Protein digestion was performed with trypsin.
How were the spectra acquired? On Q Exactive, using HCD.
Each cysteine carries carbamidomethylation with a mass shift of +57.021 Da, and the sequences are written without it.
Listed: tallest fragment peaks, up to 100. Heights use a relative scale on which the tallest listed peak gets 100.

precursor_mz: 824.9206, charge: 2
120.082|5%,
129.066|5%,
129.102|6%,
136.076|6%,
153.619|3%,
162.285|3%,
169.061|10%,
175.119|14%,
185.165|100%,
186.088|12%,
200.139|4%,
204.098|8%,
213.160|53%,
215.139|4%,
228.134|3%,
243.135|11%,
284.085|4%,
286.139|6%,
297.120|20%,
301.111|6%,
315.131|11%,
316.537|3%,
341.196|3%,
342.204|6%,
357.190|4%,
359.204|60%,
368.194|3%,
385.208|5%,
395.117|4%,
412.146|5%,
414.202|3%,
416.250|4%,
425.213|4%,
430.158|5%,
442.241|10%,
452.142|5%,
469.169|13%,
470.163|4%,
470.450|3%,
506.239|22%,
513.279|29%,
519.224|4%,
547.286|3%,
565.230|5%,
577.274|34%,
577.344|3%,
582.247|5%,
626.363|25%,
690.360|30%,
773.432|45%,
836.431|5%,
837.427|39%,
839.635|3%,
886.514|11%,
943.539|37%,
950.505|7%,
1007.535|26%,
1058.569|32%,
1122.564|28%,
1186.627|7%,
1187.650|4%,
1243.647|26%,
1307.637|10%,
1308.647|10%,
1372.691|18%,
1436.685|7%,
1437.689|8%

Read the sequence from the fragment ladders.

The precursor at m/z 824.9206, charge 2+, has a neutral mass of 1647.827 Da.

y ions, from the C-terminus, starting at water plus a proton (19.018):
y1 175.119: +156.101 = R
y3 359.204: +184.085 = a gap that could be P + S
y4 506.239: +147.035 = M(+15.99)
y5 577.274: +71.035 = A
y6 690.360: +113.086 = L/I
y7 837.427: +147.067 = F
y8 950.505: +113.078 = L/I
y9 1007.535: +57.030 = G
y10 1122.564: +115.029 = perhaps D
y12 1307.637: +185.073 = a gap that could be A + N, or G + Q
y13 1436.685: +129.048 = E
The gap from the last y ion to the whole peptide (MH+) is 212.15, which corresponds to a gap that could be L/I + V

b series, N-terminal end first, starting from the mass of a proton (1.007):
b2 213.160: +212.153 = a gap that could be L/I + V
b3 342.204: +129.044 = E

From these steps alone: [gap 212.153]E[gap 185.073][gap 115.029]GLFLAM[+15.9949][gap 184.085]R. L stands for leucine or isoleucine, which have the same mass.

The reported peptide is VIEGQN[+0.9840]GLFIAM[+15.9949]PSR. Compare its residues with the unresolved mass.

The gap of 212.153 is VI, calculated 212.152.
The gap of 185.073 is GQ, calculated 185.080.
The gap of 115.029 is N[+0.9840], calculated 115.027.
The gap of 184.085 is PS, calculated 184.085.
The peptide's calculated mass is 1647.829 Da.

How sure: 99%
Matched peaks:
175.119: y1
359.204: y3
506.239: y4
577.274: y5
690.360: y6
837.427: y7
950.505: y8
1007.535: y9
1122.564: y10
1307.637: y12
1436.685: y13
213.160: b2
342.204: b3
341.196: y3-H2O
442.241: y4-CH4SO
513.279: y5-CH4SO
626.363: y6-CH4SO
773.432: y7-CH4SO
886.514: y8-CH4SO
943.539: y9-CH4SO
1058.569: y10-CH4SO
1186.627: y11-CH4SO
1243.647: y12-CH4SO
1372.691: y13-CH4SO
185.165: a2
186.088: int. GQ
215.139: int. IE-CO
243.135: int. IE
286.139: int. N[+0.9840]GL
297.120: int. EGQ-H2O
315.131: int. EGQ
430.158: int. EGQN[+0.9840]
120.082: imm. F
1308.647: y12 isotope
1437.689: y13 isotope